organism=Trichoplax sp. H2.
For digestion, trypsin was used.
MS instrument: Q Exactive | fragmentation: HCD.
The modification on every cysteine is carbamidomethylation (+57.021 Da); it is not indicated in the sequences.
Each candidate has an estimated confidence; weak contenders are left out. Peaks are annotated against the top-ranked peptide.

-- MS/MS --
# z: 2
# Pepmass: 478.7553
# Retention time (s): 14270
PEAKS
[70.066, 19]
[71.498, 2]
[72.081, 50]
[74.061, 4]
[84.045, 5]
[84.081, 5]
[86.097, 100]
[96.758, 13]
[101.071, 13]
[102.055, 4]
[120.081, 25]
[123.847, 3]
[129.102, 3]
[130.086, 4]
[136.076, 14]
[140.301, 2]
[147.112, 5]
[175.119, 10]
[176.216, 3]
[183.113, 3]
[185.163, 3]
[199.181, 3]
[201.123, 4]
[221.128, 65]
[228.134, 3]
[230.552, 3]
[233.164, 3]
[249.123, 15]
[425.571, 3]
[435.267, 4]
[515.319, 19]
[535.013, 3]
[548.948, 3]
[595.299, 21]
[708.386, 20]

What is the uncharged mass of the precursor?
The calculation (m/z − 1.00728) × 2 returns 955.496 Da.

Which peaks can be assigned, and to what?
175.119 is y1, 435.267 is y3, 595.299 is y4, 708.386 is y5, 249.123 is b2, 74.061 is a1, 221.128 is a2, 86.097 is imm(L/I), 120.081 is imm(F)

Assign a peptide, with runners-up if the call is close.
  TFLCLFR: 0.95